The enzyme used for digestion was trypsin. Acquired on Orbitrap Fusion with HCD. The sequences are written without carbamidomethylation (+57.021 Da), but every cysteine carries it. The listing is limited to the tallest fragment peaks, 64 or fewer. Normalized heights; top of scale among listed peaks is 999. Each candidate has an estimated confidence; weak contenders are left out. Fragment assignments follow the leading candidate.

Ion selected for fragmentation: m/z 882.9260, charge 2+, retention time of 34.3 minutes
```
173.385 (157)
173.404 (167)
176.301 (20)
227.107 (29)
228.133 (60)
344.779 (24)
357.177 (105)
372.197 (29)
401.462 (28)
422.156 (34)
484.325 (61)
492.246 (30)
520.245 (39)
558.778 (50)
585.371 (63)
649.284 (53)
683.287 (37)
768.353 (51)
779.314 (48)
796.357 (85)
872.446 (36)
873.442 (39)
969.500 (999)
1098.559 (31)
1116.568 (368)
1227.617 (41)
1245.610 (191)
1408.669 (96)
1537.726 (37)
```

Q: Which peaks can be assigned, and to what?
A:
484.325 y(4)
585.371 y(5) +T
872.446 y(8) +GDD
969.500 y(9) +P
1116.568 y(10) +F
1245.610 y(11) +E
1408.669 y(12) +Y
1537.726 y(13) +E
228.133 b(2) +LN
357.177 b(3) +E
520.245 b(4) +Y
649.284 b(5) +E
796.357 b(6) +F
1098.559 y(10)-H2O
1227.617 y(11)-H2O
779.314 b(6)-NH3
492.246 a(4)
768.353 a(6)
422.156 internal EYE
873.442 y(8) iso1

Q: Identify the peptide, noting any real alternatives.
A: LNEYEFPGDDTPIVR (0.99)